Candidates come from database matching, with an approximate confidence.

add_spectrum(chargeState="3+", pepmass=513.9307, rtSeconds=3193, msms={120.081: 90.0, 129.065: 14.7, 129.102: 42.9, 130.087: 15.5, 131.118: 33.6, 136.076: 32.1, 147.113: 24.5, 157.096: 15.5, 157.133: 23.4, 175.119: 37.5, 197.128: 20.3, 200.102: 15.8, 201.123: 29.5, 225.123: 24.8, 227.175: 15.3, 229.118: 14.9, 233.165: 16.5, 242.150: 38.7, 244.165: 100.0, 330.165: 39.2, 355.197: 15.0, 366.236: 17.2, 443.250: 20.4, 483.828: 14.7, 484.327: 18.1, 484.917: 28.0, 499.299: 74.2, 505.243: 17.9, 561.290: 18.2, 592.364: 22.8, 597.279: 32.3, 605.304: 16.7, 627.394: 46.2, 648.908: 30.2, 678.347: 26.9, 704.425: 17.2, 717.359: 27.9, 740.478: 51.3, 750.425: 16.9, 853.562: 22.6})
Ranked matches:
#1 SPFTVGVAAPLDLSK and a calcium ion in place of two protons (+37.947 Da), position not fixed by the fragments: 40%
#2 QIRSSTTSM(ox)TSVPK selected as M+1: 15%
Different peptides fit this precursor.
Precursor neutral mass: 1538.770 Da
Annotated peaks, assuming the first:
| m/z | ion |
|---|---|
| 147.113 | y1 |
| 678.347 | y13 2+ |
| 484.917 | y14 3+ |
| 129.102 | y1-H2O |
| 130.087 | y1-NH3 |
| 157.096 | a2 |
| 120.081 | Imm-F |

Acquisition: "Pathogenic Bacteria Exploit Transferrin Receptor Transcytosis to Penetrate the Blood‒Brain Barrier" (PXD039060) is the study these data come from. Sample from Homo sapiens. Recorded for this sample: strain: HBMEC (human brain microvascular endothelial cells). The proteins underwent trypsin digestion. The fragmentation method was HCD, and the measurements were made on Q Exactive HF.